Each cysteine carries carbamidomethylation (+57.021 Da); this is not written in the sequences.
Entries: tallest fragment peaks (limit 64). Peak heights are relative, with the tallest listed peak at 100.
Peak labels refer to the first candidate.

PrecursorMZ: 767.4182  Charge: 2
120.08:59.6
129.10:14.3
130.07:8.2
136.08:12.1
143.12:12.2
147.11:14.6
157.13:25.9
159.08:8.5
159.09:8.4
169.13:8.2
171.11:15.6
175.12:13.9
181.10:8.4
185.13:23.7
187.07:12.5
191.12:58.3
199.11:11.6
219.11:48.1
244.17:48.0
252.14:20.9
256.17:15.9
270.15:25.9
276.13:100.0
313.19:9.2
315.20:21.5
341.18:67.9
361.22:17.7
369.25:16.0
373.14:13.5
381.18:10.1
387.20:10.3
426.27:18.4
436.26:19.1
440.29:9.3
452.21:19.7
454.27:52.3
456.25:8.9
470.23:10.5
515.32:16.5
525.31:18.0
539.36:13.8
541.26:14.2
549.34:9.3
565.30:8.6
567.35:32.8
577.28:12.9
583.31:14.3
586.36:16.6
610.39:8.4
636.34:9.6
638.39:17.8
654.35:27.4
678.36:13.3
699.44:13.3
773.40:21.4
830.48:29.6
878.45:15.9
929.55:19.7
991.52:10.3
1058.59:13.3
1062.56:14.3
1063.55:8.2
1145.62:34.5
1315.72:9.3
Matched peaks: 120.08 immonium F, 129.10 y1-H2O, 147.11 y1, 191.12 a2, 219.11 b2, 244.17 y2, 276.13 b3, 315.20 y3, 515.32 y5, 586.36 y6, 699.44 y7, 830.48 y8, 929.55 y9, 1058.59 y10, 1145.62 y11, 1315.72 y13
Candidate peptides:
* AFGLSEVMLASLAPK, probability 99%
Formula: C70H116N16O20S | Calculated monoisotopic mass: 1532.8273 Da | Error: -3.5 ppm | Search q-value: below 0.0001 | Protein match: LrgB family protein (Pden_2740, A1B5N0) | Position in protein: 123-137 | Neutral mass: 1532.822 Da

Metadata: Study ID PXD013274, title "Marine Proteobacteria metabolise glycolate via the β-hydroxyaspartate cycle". The origin of the sample is Paracoccus denitrificans PD1222. Recorded for this sample: strain: PD1222; material: cells; time: mid-exponential phase; extract: SDS lysate, tryptic peptides (SP3). Peptides were produced with trypsin as the protease. The instrument was Q Exactive.